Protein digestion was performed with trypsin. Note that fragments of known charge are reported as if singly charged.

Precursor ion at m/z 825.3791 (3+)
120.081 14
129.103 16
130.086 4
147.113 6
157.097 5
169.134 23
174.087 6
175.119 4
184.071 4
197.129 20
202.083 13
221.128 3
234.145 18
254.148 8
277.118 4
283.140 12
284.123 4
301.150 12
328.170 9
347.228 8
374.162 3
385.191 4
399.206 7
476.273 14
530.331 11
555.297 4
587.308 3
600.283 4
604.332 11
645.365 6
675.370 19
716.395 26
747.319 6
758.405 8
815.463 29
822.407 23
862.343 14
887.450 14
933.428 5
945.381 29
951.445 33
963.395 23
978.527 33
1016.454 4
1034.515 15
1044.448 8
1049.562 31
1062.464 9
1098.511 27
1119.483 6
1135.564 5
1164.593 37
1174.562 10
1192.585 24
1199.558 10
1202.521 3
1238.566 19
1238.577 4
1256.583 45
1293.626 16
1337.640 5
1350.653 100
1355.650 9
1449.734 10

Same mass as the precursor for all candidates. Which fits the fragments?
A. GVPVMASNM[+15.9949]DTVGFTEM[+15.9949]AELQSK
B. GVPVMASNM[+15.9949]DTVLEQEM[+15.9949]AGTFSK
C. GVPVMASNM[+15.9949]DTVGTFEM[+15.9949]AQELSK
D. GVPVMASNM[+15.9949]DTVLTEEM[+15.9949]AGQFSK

Candidate C.

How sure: 0.90
Competing matches: GVPVM[+15.9949]ASNMDTVGTFEM[+15.9949]AQELSK, probability 0.10
Interpreted peaks, assuming the first: 147.113: y1, 234.145: y2, 347.228: y3, 476.273: y4, 604.332: y5, 675.370: y6, 822.407: y7, 951.445: y8, 1098.511: y9, 1199.558: y10, 600.283: y10^2+, 1256.583: y11, 1355.650: y12, 157.097: b2, 254.148: b3, 555.297: b6, 1119.483: b11, 130.086: y1-NH3, 587.308: y5-NH3, 758.405: y7-CH4SO, 887.450: y8-CH4SO, 933.428: y8-H2O, 1034.515: y9-CH4SO, 1135.564: y10-CH4SO, 1192.585: y11-CH4SO, 1238.577: y11-H2O, 1337.640: y12-H2O, 129.103: a2, 328.170: int. PVM, 399.206: int. PVMA, 120.081: immonium F